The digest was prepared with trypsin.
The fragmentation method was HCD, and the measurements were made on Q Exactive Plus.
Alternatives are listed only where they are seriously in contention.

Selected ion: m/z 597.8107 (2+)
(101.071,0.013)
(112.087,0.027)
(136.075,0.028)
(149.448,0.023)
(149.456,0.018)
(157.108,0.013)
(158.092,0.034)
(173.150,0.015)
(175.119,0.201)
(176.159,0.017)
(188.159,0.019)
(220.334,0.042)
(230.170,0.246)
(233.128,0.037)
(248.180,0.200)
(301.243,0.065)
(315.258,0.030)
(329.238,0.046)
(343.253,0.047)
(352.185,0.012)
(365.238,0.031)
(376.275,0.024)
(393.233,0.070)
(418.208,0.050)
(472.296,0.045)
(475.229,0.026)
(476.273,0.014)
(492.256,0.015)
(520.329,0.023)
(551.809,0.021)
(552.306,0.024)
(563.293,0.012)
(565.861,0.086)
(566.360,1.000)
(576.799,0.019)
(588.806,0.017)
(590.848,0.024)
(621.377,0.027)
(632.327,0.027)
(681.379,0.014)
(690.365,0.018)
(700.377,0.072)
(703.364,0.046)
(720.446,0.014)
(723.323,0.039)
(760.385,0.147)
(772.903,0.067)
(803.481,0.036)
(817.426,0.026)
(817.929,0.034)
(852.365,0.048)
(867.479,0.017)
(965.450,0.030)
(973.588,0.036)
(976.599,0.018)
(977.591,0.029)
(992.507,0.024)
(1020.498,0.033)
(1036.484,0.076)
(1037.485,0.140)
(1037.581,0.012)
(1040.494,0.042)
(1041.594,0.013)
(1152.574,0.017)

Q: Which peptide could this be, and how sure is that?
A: (+229.16)-LEC(+57.02)AGPYR
Chance of being right: 99%

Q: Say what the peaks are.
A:
112.087	imm. R-NH3
136.075	imm. Y
157.108	y1-H2O
158.092	y1-NH3
175.119	y1
230.170	tag ion
315.258	a1
343.253	b1
418.208	y3-NH3
472.296	b2
475.229	y4-NH3
492.256	y4
563.293	y5
588.806	prec-H2O++
632.327	b3
703.364	b4
723.323	y6
760.385	b5
852.365	y7
992.507	a7
1020.498	b7
Probable co-eluting peptide: (+229.16)-VM(+15.99)VTSGK(+229.16)/2 at m/z 598.36, with y1 376.275, b2 476.273, y3 520.329, y4 621.377, y5 720.446, y6 867.479